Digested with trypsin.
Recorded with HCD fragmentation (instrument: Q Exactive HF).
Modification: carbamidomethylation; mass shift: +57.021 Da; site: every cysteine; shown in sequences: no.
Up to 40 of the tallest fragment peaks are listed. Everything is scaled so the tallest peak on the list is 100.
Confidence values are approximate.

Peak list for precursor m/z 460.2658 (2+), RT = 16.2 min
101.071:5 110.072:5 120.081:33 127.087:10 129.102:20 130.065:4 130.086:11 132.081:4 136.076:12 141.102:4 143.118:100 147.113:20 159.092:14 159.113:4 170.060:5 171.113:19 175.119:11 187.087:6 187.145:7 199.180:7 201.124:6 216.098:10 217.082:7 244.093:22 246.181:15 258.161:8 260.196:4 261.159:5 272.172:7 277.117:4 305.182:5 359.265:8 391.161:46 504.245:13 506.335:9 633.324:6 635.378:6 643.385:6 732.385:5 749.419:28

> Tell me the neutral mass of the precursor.
Result 918.517 Da; calc: (m/z − 1.00728) × 2.

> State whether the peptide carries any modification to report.
None to report.

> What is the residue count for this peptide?
Its length is 8 residues.

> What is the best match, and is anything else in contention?
1) AVNEFIVK	99%

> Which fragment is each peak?
120.081 -> immonium F, 129.102 -> y1-18, 130.086 -> y1-17, 143.118 -> a2, 147.113 -> y1, 171.113 -> b2, 216.098 -> int(NE-28), 244.093 -> int(NE), 246.181 -> y2, 261.159 -> int(FI), 277.117 -> int(EF), 359.265 -> y3, 391.161 -> int(NEF), 504.245 -> int(NEFI), 506.335 -> y4, 635.378 -> y5, 749.419 -> y6

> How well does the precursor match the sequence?
Error -0.5 ppm vs. calculated m/z 460.2660.

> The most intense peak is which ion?
It is a2 at m/z 143.118: the first 2 residues (AV), charge 1+, minus CO.